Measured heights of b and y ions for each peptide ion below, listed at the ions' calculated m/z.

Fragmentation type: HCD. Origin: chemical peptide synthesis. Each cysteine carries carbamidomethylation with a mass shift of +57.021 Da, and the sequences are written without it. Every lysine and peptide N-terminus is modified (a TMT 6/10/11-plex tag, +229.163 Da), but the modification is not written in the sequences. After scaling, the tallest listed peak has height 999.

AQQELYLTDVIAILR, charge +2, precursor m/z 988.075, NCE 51
301.21 | 999 b1
686.37 | 959 b4
175.12 | 879 y1
429.27 | 679 b2
799.45 | 500 b5
557.32 | 470 b3
684.48 | 200 y6
288.20 | 160 y2
962.51 | 160 b6
472.32 | 80 y4
585.41 | 40 y5
1075.60 | 30 b7
1291.67 | 30 b9
1176.65 | 10 b8

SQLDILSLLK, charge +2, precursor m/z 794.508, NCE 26
673.37 | 999 b4
376.28 | 829 y1
915.64 | 829 y6
689.48 | 519 y4
786.46 | 490 b5
899.54 | 470 b6
1212.74 | 470 b9
802.56 | 440 y5
489.36 | 390 y2
558.34 | 300 b3
1030.67 | 300 y7
986.57 | 260 b7
1099.66 | 260 b8
602.44 | 220 y3
1271.81 | 220 y9
445.26 | 210 b2
1143.76 | 200 y8
317.20 | 190 b1

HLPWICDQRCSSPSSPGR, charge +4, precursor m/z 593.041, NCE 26
747.31 | 999 y13++
480.31 | 519 b2
803.86 | 509 y14++
382.23 | 480 b4++
630.62 | 440 y16+++
600.31 | 330 y6
609.79 | 310 y11++
300.66 | 270 y6++
438.77 | 210 b5++
763.45 | 200 b4
885.42 | 190 b12++
367.23 | 180 b1
289.19 | 160 b3++
667.30 | 140 y12++
576.30 | 110 b7++
896.90 | 100 y15++
590.62 | 90 b12+++
329.19 | 70 y3
416.23 | 70 y4
503.26 | 70 y5
945.42 | 70 y16++
561.61 | 60 b11+++
518.78 | 50 b6++
536.24 | 50 y14+++
240.66 | 40 b2++
498.55 | 40 y13+++
668.31 | 40 y17+++
841.91 | 40 b11++

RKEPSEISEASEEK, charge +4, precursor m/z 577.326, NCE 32
505.32 | 999 y2
757.93 | 859 b9++
529.30 | 789 b10+++
505.62 | 749 b9+++
376.28 | 719 y1
793.45 | 619 b10++
634.36 | 420 y3
721.39 | 400 y4
558.31 | 290 b11+++
836.97 | 240 b11++
593.35 | 200 b6++
693.41 | 190 b8++
462.61 | 170 b8+++
601.33 | 160 b12+++
649.90 | 130 b7++
901.49 | 120 b12++
395.90 | 100 b6+++
792.43 | 90 y5
436.79 | 80 b3++
644.34 | 70 b13+++
361.20 | 60 y4++
433.60 | 60 b7+++
317.68 | 20 y3++
253.16 | 10 y2++
291.53 | 10 b3+++
396.72 | 10 y5++
921.47 | 10 y6
1008.50 | 10 y7

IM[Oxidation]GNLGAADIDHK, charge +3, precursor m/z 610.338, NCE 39
513.33 | 999 y2
376.28 | 939 y1
257.17 | 669 y2++
628.36 | 509 y3
661.35 | 380 b4
314.68 | 360 y3++
831.46 | 210 b6
343.25 | 190 b1
371.23 | 190 y4++
856.47 | 130 y5
428.74 | 120 y5++
464.26 | 120 y6++
741.45 | 120 y4
490.29 | 100 b2
1088.56 | 90 b9
774.44 | 80 b5
902.50 | 80 b7
927.51 | 80 y6
1055.57 | 60 y8
499.78 | 50 y7++
528.29 | 50 y8++
547.31 | 40 b3
670.36 | 30 y11++
584.83 | 20 y9++
973.53 | 20 b8
998.55 | 20 y7
1316.67 | 20 b11

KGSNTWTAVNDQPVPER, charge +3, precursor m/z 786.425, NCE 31
816.94 | 999 b11++
652.87 | 833 b8++
617.35 | 611 b7++
702.41 | 555 b9++
725.39 | 555 y6
566.83 | 444 b6++
759.43 | 444 b10++
954.46 | 444 y8
597.34 | 389 y5
880.97 | 389 b12++
175.12 | 333 y1
401.21 | 333 y3
473.79 | 278 b5++
1053.53 | 278 y9
1124.57 | 278 y10
1225.62 | 278 y11
979.03 | 166 b14++
1092.08 | 166 b16++
423.27 | 111 b4++
840.42 | 111 y7
706.35 | 55 y12++
946.57 | 55 b5
1304.74 | 55 b8
1411.70 | 55 y12

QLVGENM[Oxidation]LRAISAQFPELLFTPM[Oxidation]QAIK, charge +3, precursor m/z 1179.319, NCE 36
1178.65 | 999 b19++
376.28 | 505 y1
1033.56 | 362 y16++
1090.11 | 307 y17++
932.54 | 220 y6
1065.56 | 220 b17++
358.23 | 209 b1
952.52 | 209 b15++
471.31 | 176 b2
489.36 | 176 y2
570.38 | 176 b3
878.98 | 176 b14++
1122.11 | 176 b18++
560.40 | 132 y3
688.46 | 121 y4
1180.66 | 88 y8
466.78 | 77 y6++
756.45 | 77 b5
1252.18 | 77 b20++
1302.71 | 77 b21++
120.08 | 66 immonium F
1293.74 | 66 y9
870.49 | 55 b6
1125.62 | 55 y18++
1406.83 | 44 y10
627.40 | 33 b4
779.43 | 33 b12++
814.95 | 33 b13++
703.92 | 22 y10++
735.92 | 22 b11++
835.49 | 22 y5
1017.52 | 22 b7
1632.92 | 22 y12
647.38 | 11 y9++

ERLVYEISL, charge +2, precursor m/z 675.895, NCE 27
566.83 | 999 b7++
610.35 | 979 b8++
510.29 | 549 b6++
219.13 | 400 y2
1132.66 | 130 b7
1019.57 | 100 b6
445.77 | 70 b5++
132.10 | 60 y1
332.22 | 60 y3
364.24 | 40 b4++
727.47 | 40 b4
359.21 | 30 b1
461.26 | 20 y4
515.31 | 20 b2
624.32 | 20 y5
628.40 | 20 b3
890.53 | 20 b5
1219.69 | 20 b8
992.58 | 10 y8

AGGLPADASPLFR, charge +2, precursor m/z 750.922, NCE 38
690.39 | 999 y6
528.33 | 759 b4
415.25 | 500 b3
811.45 | 500 b7
973.51 | 400 y9
175.12 | 380 y1
301.21 | 240 b1
969.52 | 200 b9
532.32 | 160 y4
358.23 | 120 b2
882.49 | 120 b8
1200.64 | 120 y12
322.19 | 80 y2
696.42 | 80 b6
619.36 | 60 y5
805.42 | 60 y7
1086.59 | 40 y10
1143.62 | 40 y11
1179.66 | 40 b11
1326.73 | 40 b12
876.46 | 20 y8

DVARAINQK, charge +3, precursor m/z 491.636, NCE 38
376.28 | 999 y1
564.86 | 579 y8++
618.38 | 529 y3
515.30 | 300 b3
336.21 | 280 b4++
345.20 | 270 b1
444.27 | 260 b2
504.33 | 230 y2
802.50 | 180 y5
549.32 | 120 b8++
485.29 | 100 b7++
731.46 | 100 y4

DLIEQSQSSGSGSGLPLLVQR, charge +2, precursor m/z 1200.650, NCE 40
345.20 | 999 b1
458.28 | 789 b2
571.37 | 460 b3
700.41 | 440 b4
725.47 | 270 y6
828.47 | 260 b5
175.12 | 220 y1
1357.74 | 140 y14
1572.83 | 130 y16
915.50 | 120 b6
1183.68 | 110 y12
1270.71 | 110 y13
1043.56 | 100 b7
303.18 | 90 y2
402.25 | 80 y3
1039.63 | 80 y10
1829.94 | 80 y18
515.33 | 70 y4
895.57 | 70 y8
1700.89 | 70 y17
1130.59 | 60 b8
1485.80 | 60 y15
1126.66 | 50 y11
838.55 | 40 y7
982.60 | 40 y9
1562.75 | 40 b14
628.41 | 30 y5
1217.62 | 30 b9
1943.02 | 30 y19
1274.64 | 20 b10
1361.67 | 20 b11
1505.73 | 20 b13
1675.83 | 20 b15
1418.70 | 10 b12

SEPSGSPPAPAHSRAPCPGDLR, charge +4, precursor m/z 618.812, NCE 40
288.20 | 999 y2
446.24 | 519 b2
801.40 | 430 y15++
774.38 | 360 b6
687.35 | 320 b5
717.36 | 290 y13++
175.12 | 180 y1
630.33 | 150 b4
849.93 | 130 y16++
752.88 | 100 y14++
317.20 | 70 b1
557.30 | 70 y5
633.31 | 70 y11++
814.39 | 70 y7
668.83 | 60 y12++
885.42 | 60 y8
564.78 | 50 y10++
478.57 | 40 y13+++
543.30 | 30 b3
422.54 | 20 y11+++
566.95 | 20 y16+++
1039.53 | 20 b9

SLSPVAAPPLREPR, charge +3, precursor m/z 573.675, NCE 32
724.43 | 999 b12++
272.17 | 899 y2
659.91 | 110 b11++
517.32 | 100 b3
855.51 | 100 b7
432.76 | 90 y7++
784.48 | 90 b6
175.12 | 70 y1
713.44 | 70 b5
864.51 | 50 y7
430.29 | 30 b2
601.85 | 30 y11++
645.37 | 30 y12++
701.91 | 30 y13++
767.45 | 30 y6
772.95 | 30 b13++
317.20 | 20 b1
468.27 | 20 y8++
503.79 | 10 y9++

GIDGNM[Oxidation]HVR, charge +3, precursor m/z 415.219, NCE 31
515.30 | 999 b3
411.25 | 799 y3
274.19 | 709 y2
686.37 | 669 b5
572.32 | 639 b4
175.12 | 549 y1
400.28 | 430 b2
206.13 | 310 y3++
365.18 | 150 y6++
279.64 | 130 y4++
287.19 | 110 b1
558.28 | 100 y4
833.40 | 100 b6
336.67 | 30 y5++
672.32 | 20 y5
729.35 | 20 y6